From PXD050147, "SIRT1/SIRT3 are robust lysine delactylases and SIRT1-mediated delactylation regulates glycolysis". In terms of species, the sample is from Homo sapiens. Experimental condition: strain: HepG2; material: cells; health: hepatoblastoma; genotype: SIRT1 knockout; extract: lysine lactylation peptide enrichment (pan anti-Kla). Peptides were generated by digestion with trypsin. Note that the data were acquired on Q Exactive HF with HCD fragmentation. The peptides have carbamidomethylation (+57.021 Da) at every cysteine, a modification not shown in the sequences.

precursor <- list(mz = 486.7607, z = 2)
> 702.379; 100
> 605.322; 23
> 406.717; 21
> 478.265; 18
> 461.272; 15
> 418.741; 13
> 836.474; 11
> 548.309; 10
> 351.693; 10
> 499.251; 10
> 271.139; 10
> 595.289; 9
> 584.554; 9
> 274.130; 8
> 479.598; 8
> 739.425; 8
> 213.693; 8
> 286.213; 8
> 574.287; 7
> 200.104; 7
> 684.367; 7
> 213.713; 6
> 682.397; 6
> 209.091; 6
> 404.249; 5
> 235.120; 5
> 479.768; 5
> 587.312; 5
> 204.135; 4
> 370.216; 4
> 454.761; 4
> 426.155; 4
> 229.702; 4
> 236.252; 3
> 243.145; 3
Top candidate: AAQPGSGK[Lactyl]GK
Assignment confidence: medium, 75%
Close rivals: something unlisted - very low, 25%
Labelled peaks:
  204.135 y2
  404.249 y3
  461.272 y4
  548.309 y5
  605.322 y6
  702.379 y7
  351.693 y7^2+
  271.139 b3
  587.312 y6-H2O
  684.367 y7-H2O
  406.717 y8-H2O^2+
  243.145 a3
  200.104 internal AQ
  499.251 internal PGSGK[Lactyl]